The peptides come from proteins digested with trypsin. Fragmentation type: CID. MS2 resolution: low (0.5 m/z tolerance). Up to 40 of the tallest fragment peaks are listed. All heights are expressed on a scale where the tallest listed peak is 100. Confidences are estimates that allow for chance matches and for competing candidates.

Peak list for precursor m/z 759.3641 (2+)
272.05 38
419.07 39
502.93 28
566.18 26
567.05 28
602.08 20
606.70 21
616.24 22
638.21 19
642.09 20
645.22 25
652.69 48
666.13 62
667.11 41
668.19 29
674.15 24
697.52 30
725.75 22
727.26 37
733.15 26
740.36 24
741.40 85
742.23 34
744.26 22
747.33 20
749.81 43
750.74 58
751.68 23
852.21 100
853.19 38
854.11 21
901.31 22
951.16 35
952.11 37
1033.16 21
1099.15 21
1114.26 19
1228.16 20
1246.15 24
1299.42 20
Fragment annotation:
y2 272.05
y3 419.07
y4 566.18
b6 567.05
a7 638.21
b7 666.13
y7 852.21
y7 M+1 853.19
y8 951.16
b10 952.11
b11 1099.15
y9 1114.26
b12-18 or y11 1228.16
b12 1246.15
y12 1299.42
Proposed sequence: AM[Oxidation]AGGYVGQTFFPR (confidence 0.99)
PTMs: oxidation on M2
Mass error: +0.2 ppm
Share of listed intensity explained: 41%
Backbone bonds with an ion: 7 of 13
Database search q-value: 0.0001
Neutral mass: 1516.714 Da